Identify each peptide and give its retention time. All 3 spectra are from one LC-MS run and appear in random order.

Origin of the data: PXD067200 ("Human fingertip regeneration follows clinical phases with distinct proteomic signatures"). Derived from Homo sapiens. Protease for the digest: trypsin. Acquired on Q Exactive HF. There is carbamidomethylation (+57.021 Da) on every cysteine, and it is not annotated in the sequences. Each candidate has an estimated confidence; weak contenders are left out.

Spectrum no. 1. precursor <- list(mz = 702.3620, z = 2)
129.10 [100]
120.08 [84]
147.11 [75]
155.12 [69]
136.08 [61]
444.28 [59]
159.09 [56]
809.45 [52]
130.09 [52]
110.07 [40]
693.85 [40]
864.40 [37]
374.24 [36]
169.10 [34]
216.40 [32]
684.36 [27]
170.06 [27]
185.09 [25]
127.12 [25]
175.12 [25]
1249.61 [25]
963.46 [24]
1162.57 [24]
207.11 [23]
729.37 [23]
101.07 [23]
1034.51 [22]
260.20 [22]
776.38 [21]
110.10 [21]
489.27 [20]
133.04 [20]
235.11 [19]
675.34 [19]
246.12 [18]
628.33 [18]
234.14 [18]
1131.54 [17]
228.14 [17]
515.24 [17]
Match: (+26.02)-KSASDLTWDNLK (probable, 90%)
Peaks accounted for:
m/z 147.11: y1
m/z 260.20: y2
m/z 374.24: y3
m/z 489.27: y4
m/z 675.34: y5
m/z 776.38: y6
m/z 1162.57: y10
m/z 1249.61: y11
m/z 155.12: b1
m/z 515.24: b5
m/z 628.33: b6
m/z 729.37: b7
m/z 129.10: y1-H2O
m/z 130.09: y1-NH3
m/z 127.12: a1
m/z 693.85: precursor-NH3(2+)
m/z 159.09: Imm-W
Recorded at 60.7 min

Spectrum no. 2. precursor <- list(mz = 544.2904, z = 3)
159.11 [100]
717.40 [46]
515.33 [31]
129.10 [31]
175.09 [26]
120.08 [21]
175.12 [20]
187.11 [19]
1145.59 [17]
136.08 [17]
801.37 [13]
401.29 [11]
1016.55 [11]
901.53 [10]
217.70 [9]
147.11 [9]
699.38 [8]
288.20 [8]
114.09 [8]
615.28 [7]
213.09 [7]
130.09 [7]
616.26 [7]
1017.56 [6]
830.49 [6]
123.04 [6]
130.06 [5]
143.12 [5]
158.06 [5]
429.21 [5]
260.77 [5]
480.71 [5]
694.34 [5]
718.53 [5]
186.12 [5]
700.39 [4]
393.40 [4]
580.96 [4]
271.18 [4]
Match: SVNGKEDAIW(+15.99)NLLR (probable, 90%)
Peaks accounted for:
m/z 175.12: y1
m/z 288.20: y2
m/z 401.29: y3
m/z 515.33: y4
m/z 717.40: y5
m/z 830.49: y6
m/z 901.53: y7
m/z 1016.55: y8
m/z 1145.59: y9
m/z 187.11: b2
m/z 801.37: b8
m/z 271.18: y2-NH3
m/z 159.11: a2
m/z 186.12: internal-GK
m/z 429.21: internal-NGKE
Recorded at 72.6 min

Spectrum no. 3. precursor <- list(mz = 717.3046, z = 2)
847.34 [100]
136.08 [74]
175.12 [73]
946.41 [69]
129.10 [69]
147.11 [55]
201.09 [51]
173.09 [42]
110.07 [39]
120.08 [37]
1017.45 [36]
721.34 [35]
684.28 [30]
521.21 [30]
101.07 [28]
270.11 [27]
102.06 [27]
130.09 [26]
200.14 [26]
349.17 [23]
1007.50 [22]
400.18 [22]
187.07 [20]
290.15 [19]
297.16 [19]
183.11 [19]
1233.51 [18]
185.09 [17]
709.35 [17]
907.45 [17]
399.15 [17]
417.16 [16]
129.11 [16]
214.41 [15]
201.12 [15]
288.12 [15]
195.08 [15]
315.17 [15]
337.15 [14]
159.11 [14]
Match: AEDTAVYYCARD (confident, 99%)
Peaks accounted for:
m/z 290.15: y2
m/z 521.21: y4
m/z 684.28: y5
m/z 847.34: y6
m/z 946.41: y7
m/z 1017.45: y8
m/z 1233.51: y10
m/z 201.09: b2
m/z 417.16: b4
m/z 399.15: b4-H2O
m/z 173.09: a2
m/z 288.12: a3
m/z 102.06: Imm-E
m/z 129.11: Imm-R
m/z 136.08: Imm-Y
Recorded at 50.9 min